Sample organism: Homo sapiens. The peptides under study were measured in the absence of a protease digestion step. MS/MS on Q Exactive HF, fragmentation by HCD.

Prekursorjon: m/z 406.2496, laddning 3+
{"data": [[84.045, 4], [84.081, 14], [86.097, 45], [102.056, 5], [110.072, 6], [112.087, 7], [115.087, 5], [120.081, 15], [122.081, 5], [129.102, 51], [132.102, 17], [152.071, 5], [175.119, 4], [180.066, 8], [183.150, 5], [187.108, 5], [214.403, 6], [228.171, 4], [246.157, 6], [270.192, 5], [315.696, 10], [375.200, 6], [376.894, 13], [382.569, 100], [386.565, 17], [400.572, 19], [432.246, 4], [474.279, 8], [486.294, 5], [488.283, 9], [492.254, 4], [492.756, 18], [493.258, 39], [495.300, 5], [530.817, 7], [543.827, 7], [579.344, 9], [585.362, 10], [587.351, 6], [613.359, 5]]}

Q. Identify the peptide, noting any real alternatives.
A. RLFGRVLERA
Conf.: 0.99
Other contenders: none

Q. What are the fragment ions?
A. 246.157 [y2], 375.200 [y3], 488.283 [y4], 587.351 [y5], 530.817 [y9 2+], 270.192 [b2], 474.279 [b4], 315.696 [b5 2+], 486.294 [b8 2+], 613.359 [b5-NH3], 400.572 [precursor-NH3 3+], 84.045 [immonium E-H2O], 86.097 [immonium L/I], 102.056 [immonium E], 112.087 [immonium R-NH3], 120.081 [immonium F]

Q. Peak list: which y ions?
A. y2, y3, y4, y5 and y9.

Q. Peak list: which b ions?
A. b2, b4, b5 and b8.

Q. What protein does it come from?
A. Endoplasmic reticulum protein SC65 (P3H4, Q92791), residues 104 to 113.